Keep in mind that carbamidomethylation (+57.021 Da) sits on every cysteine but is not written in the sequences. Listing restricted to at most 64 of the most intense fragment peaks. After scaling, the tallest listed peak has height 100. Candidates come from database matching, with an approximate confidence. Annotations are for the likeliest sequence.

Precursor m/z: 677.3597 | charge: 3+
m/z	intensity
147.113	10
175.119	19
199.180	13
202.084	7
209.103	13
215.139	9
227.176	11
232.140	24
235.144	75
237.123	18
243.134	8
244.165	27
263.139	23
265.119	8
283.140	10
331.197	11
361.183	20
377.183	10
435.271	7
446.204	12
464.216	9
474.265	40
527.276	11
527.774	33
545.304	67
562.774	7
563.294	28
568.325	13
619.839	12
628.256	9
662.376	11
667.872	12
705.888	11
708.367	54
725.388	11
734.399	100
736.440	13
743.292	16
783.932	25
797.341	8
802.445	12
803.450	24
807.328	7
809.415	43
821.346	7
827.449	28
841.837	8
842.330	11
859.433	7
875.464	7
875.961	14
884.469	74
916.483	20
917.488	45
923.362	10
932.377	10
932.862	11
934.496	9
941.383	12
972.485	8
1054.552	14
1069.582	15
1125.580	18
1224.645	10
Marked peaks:
  734.399 y14++
  235.144 a2
  884.469 y17++
  827.449 y16++
  244.165 y2
  783.932 y15++
  263.139 b2
  875.961 y17-NH3++
  446.204 b4-H2O
  331.197 y3
  705.888 y13++
  662.376 y12++
  725.388 y14-H2O++
  377.183 b3
  147.113 y1
  464.216 b4
  875.464 y17-H2O++
Candidates:
1) YVNSVGSSTPRPQVVQSPK (near certain, 99%)
Explained intensity: 37%
Bonds covered: 9 of 18

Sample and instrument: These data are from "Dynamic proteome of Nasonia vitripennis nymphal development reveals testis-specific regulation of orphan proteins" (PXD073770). The sample under study is from Nasonia vitripennis. Enzyme used for proteolysis: trypsin. Mass spectrometer used: Q Exactive HF.